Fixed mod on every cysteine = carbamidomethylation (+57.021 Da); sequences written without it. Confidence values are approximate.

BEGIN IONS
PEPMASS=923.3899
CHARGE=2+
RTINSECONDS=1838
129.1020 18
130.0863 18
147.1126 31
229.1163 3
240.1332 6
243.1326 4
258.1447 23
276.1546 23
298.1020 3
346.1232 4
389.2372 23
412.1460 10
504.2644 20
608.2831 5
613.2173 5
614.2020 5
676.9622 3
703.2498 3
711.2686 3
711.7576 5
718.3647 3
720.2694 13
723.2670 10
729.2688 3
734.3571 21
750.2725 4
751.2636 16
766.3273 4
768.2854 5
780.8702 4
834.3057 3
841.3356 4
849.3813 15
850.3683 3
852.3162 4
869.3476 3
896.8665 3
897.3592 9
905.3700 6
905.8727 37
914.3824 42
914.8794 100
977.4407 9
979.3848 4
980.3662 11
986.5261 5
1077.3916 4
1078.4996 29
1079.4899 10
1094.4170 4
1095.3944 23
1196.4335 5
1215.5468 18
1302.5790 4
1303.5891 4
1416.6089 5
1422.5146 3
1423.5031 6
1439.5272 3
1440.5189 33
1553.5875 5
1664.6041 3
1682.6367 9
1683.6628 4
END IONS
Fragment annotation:
m/z 147.1126: y1+
m/z 276.1546: y2+
m/z 389.2372: y3+
m/z 504.2644: y4+
m/z 734.3571: y6+
m/z 849.3813: y7+
m/z 977.4407: y8+
m/z 1078.4996: y9+
m/z 1215.5468: y10+
m/z 608.2831: y10++
m/z 1302.5790: y11+
m/z 1416.6089: y12+
m/z 766.3273: y13++
m/z 768.2854: b7+
m/z 869.3476: b8+
m/z 729.2688: b13++
m/z 129.1020: y1-H2O+
m/z 130.0863: y1-NH3+
m/z 258.1447: y2-H2O+
m/z 298.1020: b3-NH3+
m/z 412.1460: b4-H2O+
m/z 613.2173: b6-H2O+
m/z 614.2020: b6-NH3+
m/z 750.2725: b7-H2O+
m/z 751.2636: b7-NH3+
m/z 852.3162: b8-NH3+
m/z 979.3848: b9-H2O+
m/z 980.3662: b9-NH3+
m/z 1094.4170: b10-H2O+
m/z 1095.3944: b10-NH3+
m/z 1196.4335: b11-NH3+
m/z 1439.5272: b13-H2O+
m/z 1440.5189: b13-NH3+
m/z 720.2694: b13-H2O++
m/z 1553.5875: b14-NH3+
m/z 1682.6367: b15-NH3+
m/z 841.3356: b15-H2O++
m/z 914.3824: p-H2O++
m/z 914.8794: p-NH3++
m/z 229.1163: DL internal
m/z 243.1326: LE internal
m/z 346.1232: DTE internal
m/z 1303.5891: y11+ iso1
Candidates:
1. QGEDNSHTQDTEDLEK	0.99
Chemical formula: C72H112N22O35
Error: -0.4 ppm
Intensity explained: 82%
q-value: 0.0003
Taxon: Mus musculus

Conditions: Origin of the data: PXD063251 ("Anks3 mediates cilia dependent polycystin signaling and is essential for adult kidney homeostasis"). The sample derives from Mus musculus. Sample conditions: strain: Pkd1 flox/flox; Pax8rtTA; TetOCre; material: primary kidney cell culture; extract: anti-Anks3 immunoprecipitate, 75 kDa gel band. Digestion was done with trypsin. The mass spectrometer used for acquisition was Q Exactive Plus.